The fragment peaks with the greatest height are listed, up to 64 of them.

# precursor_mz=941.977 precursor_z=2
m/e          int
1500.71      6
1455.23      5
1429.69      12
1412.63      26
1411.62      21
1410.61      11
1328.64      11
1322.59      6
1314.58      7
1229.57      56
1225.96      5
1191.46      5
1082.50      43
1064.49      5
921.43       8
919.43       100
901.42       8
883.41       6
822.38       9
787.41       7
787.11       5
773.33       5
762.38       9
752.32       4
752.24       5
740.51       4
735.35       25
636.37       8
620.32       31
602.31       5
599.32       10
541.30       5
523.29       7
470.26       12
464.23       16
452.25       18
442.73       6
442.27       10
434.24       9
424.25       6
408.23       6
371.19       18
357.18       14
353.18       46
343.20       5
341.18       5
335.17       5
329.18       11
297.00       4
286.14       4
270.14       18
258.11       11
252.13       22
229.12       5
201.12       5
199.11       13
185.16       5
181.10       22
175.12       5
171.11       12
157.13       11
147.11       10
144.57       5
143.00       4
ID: AIPTATVFYPSDGVSTEK
P(correct): 99%
Competing matches: none
Mods: none
Theoretical neutral mass: 1881.9360 Da
Share of listed intensity explained: 58%
Bonds covered: 11 of 17
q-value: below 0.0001
Residues whose order the peaks leave open: A1-T4, G13-V14, S15-E17
Peak annotations: 147.11 -> y(1), 464.23 -> y(4), 620.32 -> y(6), 735.35 -> y(7), 822.38 -> y(8), 919.43 -> y(9), 1082.50 -> y(10), 1229.57 -> y(11), 1328.64 -> y(12), 1429.69 -> y(13), 1500.71 -> y(14), 602.31 -> y(6)-18, 901.42 -> y(9)-18, 1064.49 -> y(10)-18, 636.37 -> b(7)-18, 157.13 -> a(2), 171.11 -> internal-PT-28, 181.10 -> internal-PT-18, 199.11 -> internal-PT, 201.12 -> internal-TV, 252.13 -> internal-PTA-18, 270.14 -> internal-PTA, 371.19 -> internal-PTAT, 470.26 -> internal-PTATV

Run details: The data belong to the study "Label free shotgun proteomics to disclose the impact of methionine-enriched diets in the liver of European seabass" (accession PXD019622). The sample is from Dicentrarchus labrax. Recorded for this sample: material: liver; time: 85 days of feeding. Protein digestion was performed with trypsin. Data acquired on Q Exactive.